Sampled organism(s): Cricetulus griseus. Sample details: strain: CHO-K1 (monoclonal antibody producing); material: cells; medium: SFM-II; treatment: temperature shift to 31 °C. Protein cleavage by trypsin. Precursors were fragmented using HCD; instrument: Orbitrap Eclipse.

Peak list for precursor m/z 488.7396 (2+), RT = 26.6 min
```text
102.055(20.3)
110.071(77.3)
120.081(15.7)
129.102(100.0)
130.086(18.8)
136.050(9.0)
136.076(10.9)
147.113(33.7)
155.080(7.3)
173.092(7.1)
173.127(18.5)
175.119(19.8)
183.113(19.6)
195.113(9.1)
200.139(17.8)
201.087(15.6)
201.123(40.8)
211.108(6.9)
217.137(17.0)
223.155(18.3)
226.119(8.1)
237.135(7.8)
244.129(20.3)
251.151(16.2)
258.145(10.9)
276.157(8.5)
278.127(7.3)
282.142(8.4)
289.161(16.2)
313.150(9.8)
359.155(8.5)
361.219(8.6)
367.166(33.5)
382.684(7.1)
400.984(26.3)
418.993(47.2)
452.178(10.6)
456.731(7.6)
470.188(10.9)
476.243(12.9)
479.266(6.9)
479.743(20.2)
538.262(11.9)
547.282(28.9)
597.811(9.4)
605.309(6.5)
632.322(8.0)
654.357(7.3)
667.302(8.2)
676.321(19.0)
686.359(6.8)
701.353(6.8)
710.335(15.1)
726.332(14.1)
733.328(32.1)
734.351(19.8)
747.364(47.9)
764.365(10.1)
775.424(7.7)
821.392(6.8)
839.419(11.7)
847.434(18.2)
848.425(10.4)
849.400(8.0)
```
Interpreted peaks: {"175.119": "y1+ +R", "361.219": "y3+ +SV", "476.243": "y4+ +D", "547.282": "y5+ +A", "676.321": "y6+ +E", "747.364": "y7+ +A", "211.108": "b2-H2O+", "282.142": "b3-H2O+", "102.055": "a1+", "201.123": "a2+"}
Proposed sequence: EVAEADSVR at M+1
ID confidence: good
Not ruled out: TAADDMKPK - speculative
Different peptides fit this precursor.
Molecular formula: C39H66N12O17
Matched intensity: 19%
Neutral mass: 975.465 Da (M+1 peak)
Order not fixed by the main ion series: E1-V2, S7-V8